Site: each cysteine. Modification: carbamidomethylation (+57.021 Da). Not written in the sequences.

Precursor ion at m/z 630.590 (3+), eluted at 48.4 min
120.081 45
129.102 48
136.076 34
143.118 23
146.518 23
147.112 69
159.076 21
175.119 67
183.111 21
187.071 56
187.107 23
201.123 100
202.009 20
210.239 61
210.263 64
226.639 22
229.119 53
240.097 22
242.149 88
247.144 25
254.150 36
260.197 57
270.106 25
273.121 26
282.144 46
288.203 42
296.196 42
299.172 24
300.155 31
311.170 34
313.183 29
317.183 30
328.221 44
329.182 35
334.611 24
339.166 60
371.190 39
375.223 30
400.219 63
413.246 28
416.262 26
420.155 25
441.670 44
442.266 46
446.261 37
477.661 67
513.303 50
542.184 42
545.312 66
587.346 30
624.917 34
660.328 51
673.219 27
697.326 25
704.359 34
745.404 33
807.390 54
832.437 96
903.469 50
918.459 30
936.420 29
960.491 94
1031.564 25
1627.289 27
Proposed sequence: DIECM[+15.9949]SSDEKSDNESK - 0.65
Measured neutral mass: 1888.748 Da
Ions assigned: 129.102 (y(1)-H2O), 147.112 (y(1)), 201.123 (a(2)), 229.119 (b(2)), 624.917 (prec-NH3+++), 807.390 (y(7)), 936.420 (y(8))

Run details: The material is from Homo sapiens. Peptides were generated by digestion with trypsin. Instrument: LTQ Orbitrap, HCD.